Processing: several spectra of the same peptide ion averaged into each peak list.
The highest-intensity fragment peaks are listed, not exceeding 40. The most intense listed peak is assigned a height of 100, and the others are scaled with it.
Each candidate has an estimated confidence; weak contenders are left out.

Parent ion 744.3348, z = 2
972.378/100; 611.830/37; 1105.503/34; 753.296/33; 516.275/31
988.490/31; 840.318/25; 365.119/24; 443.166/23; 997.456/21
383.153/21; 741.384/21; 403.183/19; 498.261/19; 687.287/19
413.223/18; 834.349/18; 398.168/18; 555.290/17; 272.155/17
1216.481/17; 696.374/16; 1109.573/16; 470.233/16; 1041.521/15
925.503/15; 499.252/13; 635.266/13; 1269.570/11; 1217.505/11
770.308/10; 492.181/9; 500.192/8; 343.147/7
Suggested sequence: SLAPFPQGC(+57.02)FYSN 0.90
Monoisotopic mass: 1486.6551 Da | Matched intensity: 56%
Peaks accounted for:
972.378/100 [y8+]; 611.830/37 [unknown]; 1105.503/34 [b10+]; 753.296/33 [int PQGC(+57.02)FY]; 516.275/31 [b5+]
988.490/31 [unknown]; 840.318/25 [unknown]; 365.119/24 [int GC(+57.02)F]; 443.166/23 [int PQGC(+57.02)]; 997.456/21 [unknown]
383.153/21 [y3+]; 741.384/21 [b7+]; 403.183/19 [unknown]; 498.261/19 [b5-H2O+]; 687.287/19 [int PFPQGC(+57.02)]
413.223/18 [unknown]; 834.349/18 [unknown]; 398.168/18 [int FYS]; 555.290/17 [unknown]; 272.155/17 [b3+]
1216.481/17 [y10+]; 696.374/16 [unknown]; 1109.573/16 [unknown]; 470.233/16 [int PFPQ]; 1041.521/15 [unknown]
925.503/15 [unknown]; 499.252/13 [unknown]; 635.266/13 [unknown]; 1269.570/11 [unknown]; 1217.505/11 [y10+ isotope]
770.308/10 [unknown]; 492.181/9 [unknown]; 500.192/8 [unknown]; 343.147/7 [unknown]

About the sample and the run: Source species: Zea mays. Fragmentation | CID.